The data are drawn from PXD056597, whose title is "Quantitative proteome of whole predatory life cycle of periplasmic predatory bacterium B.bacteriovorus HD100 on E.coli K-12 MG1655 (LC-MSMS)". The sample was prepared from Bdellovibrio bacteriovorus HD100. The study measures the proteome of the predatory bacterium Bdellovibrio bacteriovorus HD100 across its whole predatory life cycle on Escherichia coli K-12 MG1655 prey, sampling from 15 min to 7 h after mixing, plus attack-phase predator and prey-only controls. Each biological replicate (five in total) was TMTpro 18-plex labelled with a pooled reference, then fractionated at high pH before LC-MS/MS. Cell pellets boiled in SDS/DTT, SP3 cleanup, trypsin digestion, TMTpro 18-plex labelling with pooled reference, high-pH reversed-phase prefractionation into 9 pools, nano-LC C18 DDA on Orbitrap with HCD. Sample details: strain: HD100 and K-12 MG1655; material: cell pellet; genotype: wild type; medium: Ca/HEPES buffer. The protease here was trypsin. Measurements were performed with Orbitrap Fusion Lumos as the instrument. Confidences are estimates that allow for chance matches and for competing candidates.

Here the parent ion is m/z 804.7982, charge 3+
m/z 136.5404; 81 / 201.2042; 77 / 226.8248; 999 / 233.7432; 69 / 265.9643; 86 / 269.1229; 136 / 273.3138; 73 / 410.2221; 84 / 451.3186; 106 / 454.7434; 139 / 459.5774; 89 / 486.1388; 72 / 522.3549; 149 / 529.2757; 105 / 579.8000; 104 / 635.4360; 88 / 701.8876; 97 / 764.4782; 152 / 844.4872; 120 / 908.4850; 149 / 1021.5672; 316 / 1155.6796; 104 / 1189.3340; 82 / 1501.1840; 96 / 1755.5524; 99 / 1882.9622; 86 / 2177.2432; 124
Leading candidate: [TMTpro]-M[Oxidation]NLSAALPGNLFVELAK[TMTpro], probability 0.90
PTMs: a TMTpro tag on the N-terminus, oxidation on M1 and a TMTpro tag on K17 | Calculated mass: 2411.3743 Da | Matched intensity: 34% | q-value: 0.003 | Taxon: Bdellovibrio bacteriovorus | Stretches of unproven order: M1-A6, P8-V13
Peak identities:
mz,ion
1021.5672,b7
764.4782,y4
908.4850,b6
522.3549,y2
269.1229,int(PGN)
844.4872,b6-CH4SO
451.3186,y1
529.2757,int(PGNLF)
635.4360,y3